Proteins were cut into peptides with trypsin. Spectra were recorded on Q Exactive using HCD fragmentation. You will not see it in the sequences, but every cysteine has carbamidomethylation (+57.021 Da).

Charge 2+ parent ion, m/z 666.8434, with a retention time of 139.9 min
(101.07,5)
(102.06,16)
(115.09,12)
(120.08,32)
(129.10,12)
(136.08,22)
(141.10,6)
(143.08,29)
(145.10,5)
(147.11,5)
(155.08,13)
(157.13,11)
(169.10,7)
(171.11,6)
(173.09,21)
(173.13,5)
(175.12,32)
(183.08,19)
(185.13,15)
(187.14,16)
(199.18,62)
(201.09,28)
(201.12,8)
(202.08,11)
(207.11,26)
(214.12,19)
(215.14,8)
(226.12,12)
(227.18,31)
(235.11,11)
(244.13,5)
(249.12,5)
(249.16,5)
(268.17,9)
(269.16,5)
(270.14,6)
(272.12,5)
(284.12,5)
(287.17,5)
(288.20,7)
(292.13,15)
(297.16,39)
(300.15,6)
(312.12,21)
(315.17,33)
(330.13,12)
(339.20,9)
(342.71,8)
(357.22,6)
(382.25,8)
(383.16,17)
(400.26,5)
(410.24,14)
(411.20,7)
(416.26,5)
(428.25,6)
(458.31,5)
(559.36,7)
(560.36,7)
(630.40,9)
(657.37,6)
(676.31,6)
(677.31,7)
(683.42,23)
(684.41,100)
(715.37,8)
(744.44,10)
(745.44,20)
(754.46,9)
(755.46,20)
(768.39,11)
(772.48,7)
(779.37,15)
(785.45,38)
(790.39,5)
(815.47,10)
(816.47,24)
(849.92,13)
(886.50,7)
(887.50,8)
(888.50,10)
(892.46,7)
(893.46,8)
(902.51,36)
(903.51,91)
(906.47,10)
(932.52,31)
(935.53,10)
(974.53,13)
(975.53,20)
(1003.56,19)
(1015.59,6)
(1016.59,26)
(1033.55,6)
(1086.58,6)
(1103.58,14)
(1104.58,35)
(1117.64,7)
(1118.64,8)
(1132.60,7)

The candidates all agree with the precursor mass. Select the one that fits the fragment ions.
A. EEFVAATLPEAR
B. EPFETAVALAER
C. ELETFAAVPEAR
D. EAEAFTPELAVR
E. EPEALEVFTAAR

D
The matched b and y ions number 1 for A, 1 for B, 1 for C, 10 for D and 2 for E.

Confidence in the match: 99%
Interpreted peaks:
- a1, 102.06
- immonium F, 120.08
- a2, 173.09
- y1, 175.12
- b2-H2O, 183.08
- b2, 201.09
- internal-AEA, 272.12
- b3-H2O, 312.12
- b3, 330.13
- y6²⁺, 342.71
- b4-H2O, 383.16
- y4, 458.31
- y6, 684.41
- y7, 785.45
- y8, 932.52
- y9, 1003.56
- y10, 1132.60
Likely also present: AAATISANASAIIR [z=2] - b2 143.08, b3 214.12, y2 288.20, b4 315.17, b5 428.25, y5 559.36, y6 630.40, y7 744.44, y8 815.47, y9 902.51, y10 1015.59